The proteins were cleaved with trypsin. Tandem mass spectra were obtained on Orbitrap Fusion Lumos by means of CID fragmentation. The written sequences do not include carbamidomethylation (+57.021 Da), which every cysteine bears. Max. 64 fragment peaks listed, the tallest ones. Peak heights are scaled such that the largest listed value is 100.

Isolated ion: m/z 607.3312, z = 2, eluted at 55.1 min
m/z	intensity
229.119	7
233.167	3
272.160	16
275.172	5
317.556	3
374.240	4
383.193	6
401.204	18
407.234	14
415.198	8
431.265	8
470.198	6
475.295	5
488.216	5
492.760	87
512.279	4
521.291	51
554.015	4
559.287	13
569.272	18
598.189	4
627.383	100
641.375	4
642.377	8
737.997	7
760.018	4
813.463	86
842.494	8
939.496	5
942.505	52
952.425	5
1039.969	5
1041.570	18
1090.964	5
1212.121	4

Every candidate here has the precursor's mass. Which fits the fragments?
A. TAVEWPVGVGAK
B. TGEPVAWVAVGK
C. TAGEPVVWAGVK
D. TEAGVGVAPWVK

Candidate A. Count of matched b and y ions: 12 for A, 1 for B, 3 for C and 0 for D.

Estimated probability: 99%
Fragment assignments: 275.17 = y3, 374.24 = y4, 431.27 = y5, 627.38 = y7, 813.46 = y8, 407.23 = y8²⁺, 942.51 = y9, 1041.57 = y10, 521.29 = y10²⁺, 272.16 = b3, 401.20 = b4, 939.50 = b9, 383.19 = b4-H2O, 569.27 = b5-H2O, 229.12 = int. VE, 415.20 = int. VEW